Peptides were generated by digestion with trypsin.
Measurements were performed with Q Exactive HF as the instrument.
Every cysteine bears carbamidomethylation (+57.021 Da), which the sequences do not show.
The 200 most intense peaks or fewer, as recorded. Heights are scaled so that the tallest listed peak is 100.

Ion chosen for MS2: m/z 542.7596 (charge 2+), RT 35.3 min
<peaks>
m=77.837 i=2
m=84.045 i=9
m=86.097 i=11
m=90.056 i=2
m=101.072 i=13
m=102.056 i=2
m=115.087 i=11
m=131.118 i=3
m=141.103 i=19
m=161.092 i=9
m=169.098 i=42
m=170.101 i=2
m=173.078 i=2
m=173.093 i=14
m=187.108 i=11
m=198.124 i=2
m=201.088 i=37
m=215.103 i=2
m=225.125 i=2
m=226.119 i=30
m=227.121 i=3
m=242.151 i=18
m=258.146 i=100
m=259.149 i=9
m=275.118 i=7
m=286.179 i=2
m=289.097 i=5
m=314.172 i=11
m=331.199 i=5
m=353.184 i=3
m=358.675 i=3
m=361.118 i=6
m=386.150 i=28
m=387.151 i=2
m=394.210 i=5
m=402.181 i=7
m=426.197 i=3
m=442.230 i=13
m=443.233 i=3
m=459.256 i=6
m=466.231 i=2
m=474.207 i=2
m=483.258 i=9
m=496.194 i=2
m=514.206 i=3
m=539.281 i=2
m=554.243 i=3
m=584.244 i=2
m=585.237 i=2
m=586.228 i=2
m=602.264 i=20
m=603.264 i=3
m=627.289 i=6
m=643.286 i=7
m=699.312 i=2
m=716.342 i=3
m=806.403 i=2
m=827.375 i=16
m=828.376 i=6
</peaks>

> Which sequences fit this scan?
{"AELQCPQPAA": "99%"}

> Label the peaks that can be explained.
258.146 = y3; 169.098 = int PA; 201.088 = b2; 226.119 = int PQ; 386.150 = int QCP; 602.264 = b5; 141.103 = int PA-CO; 242.151 = int LQ; 827.375 = b7; 173.093 = a2; 442.230 = b4; 101.072 = imm Q; 314.172 = b3; 86.097 = imm L/I; 259.149 = y3 iso1; 161.092 = y2; 84.045 = imm E-H2O; 483.258 = y5; 402.181 = int LQC; 643.286 = y6; 828.376 = b7 iso1; 289.097 = int QC; 394.210 = int PQPA; 603.264 = b5 iso1; 514.206 = int QCPQ; 443.233 = b4 iso1; 227.121 = int PQ iso1; 90.056 = y1; 699.312 = b6; 387.151 = int QCP iso1; 585.237 = b5-NH3; 170.101 = int PA iso1; 286.179 = a3; 198.124 = int PQ-CO; 466.231 = y5-NH3; 102.056 = imm E

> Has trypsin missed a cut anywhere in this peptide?
No missed cleavages.

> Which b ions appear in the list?
b2, b3, b4, b5, b6 and b7.